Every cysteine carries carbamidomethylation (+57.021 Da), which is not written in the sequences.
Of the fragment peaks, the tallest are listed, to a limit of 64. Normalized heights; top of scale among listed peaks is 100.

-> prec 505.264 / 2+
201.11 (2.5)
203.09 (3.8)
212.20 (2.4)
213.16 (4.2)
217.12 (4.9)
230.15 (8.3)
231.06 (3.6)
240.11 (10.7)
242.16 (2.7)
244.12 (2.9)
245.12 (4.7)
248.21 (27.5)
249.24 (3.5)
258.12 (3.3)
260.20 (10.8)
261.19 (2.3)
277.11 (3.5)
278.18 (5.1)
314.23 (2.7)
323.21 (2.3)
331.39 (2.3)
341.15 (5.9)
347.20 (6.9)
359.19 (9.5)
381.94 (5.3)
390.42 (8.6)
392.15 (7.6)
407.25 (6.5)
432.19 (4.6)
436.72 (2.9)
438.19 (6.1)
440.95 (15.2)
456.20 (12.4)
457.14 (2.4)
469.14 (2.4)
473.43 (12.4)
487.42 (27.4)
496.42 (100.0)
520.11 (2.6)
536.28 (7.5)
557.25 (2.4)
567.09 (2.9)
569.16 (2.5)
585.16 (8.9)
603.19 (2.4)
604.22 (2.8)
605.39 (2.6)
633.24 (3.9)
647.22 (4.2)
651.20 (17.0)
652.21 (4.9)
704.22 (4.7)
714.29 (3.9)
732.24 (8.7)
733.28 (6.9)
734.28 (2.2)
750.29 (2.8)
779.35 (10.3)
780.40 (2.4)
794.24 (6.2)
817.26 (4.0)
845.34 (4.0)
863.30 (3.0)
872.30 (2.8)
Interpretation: ETKDEFLK [99%]
Formula: C45H72N10O16; Monoisotopic mass: 1008.5128 Da; Matched intensity: 53%; Backbone bonds with an ion: 7 of 7; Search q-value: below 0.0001; Protein match: Regulatory protein RapK (rapK, O34930); Residues: 207-214; Species: Bacillus subtilis; Measured neutral mass: 1008.513 Da
Fragment assignments:
260.20	y2
407.25	y3
536.28	y4
651.20	y5
779.35	y6
390.42	y6²⁺
440.95	y7²⁺
359.19	b3
603.19	b5
750.29	b6
863.30	b7
242.16	y2-H2O
213.16	b2-H2O
341.15	b3-H2O
456.20	b4-H2O
585.16	b5-H2O
732.24	b6-H2O
845.34	b7-H2O
203.09	a2
496.42	precursor-H2O²⁺
652.21	y5+i
780.40	y6+i

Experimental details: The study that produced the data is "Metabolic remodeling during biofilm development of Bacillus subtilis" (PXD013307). This one is from Bacillus subtilis subsp. subtilis NCIB 3610 = ATCC 6051 = DSM 10. Recorded for this sample: strain: NCIB 3610; material: pellicle biofilm cells; time: 28 h. Enzyme used for proteolysis: trypsin. Precursor fragmentation: HCD. Fragments were measured at unit resolution, so match them within 0.5 m/z.